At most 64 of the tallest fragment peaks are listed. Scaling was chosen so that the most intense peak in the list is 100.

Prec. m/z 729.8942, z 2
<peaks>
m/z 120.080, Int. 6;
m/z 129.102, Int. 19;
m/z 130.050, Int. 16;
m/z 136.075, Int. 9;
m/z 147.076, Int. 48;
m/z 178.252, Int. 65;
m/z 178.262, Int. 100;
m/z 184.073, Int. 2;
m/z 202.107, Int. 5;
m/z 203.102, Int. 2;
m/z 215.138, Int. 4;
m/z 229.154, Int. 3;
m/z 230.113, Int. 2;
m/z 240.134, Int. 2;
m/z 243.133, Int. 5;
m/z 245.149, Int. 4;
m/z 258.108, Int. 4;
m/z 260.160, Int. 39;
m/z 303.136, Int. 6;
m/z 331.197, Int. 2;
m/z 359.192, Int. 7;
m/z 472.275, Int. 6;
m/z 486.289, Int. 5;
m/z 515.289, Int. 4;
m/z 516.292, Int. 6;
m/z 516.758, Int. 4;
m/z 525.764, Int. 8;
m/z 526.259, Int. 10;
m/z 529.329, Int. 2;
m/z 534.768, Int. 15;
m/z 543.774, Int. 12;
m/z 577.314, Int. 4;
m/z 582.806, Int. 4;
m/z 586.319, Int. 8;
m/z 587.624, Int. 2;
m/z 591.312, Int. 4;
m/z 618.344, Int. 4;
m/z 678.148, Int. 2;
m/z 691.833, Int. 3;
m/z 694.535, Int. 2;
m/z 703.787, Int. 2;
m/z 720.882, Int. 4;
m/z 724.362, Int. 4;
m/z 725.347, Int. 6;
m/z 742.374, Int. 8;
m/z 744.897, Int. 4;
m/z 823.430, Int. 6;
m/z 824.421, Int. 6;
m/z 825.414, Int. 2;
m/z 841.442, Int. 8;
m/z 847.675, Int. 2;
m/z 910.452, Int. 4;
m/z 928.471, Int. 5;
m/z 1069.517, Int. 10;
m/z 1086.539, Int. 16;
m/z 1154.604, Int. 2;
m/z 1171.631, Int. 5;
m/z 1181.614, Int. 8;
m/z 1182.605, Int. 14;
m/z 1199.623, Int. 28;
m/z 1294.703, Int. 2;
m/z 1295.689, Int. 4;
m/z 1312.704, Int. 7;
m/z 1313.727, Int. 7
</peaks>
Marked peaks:
y1 +Q 147.076
y2 +I 260.160
y6 618.344
b2 +QE 258.108
b7 742.374
b8 +V 841.442
b9 +S 928.471
b11 +TG 1086.539
b11(2+) 543.774
b12 +L 1199.623
b13 +I 1312.704
y1-NH3 130.050
y2-NH3 243.133
b7-H2O 724.362
b7-NH3 725.347
b8-H2O 823.430
b8-NH3 824.421
b9-H2O 910.452
b11-NH3 1069.517
b11-H2O(2+) 534.768
b12-H2O 1181.614
b12-NH3 1182.605
b12-H2O(2+) 591.312
b13-H2O 1294.703
b13-NH3 1295.689
a2 230.113
a12 1171.631
precursor-H2O(2+) 720.882
internal-STGL 359.192
Peptide candidates: {"QEEKAGVVSTGLIQ": 0.99}
Molecular formula: C62H107N17O23 | Precursor mass error: +0.9 ppm | Intensity explained: 49% | Bond coverage: 7 of 13

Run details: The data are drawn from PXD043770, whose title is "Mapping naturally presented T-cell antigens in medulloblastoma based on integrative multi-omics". Derived from Homo sapiens. The spectra come from peptides that were not subjected to protease digestion. Note that the data were acquired on Orbitrap Fusion Lumos with HCD fragmentation.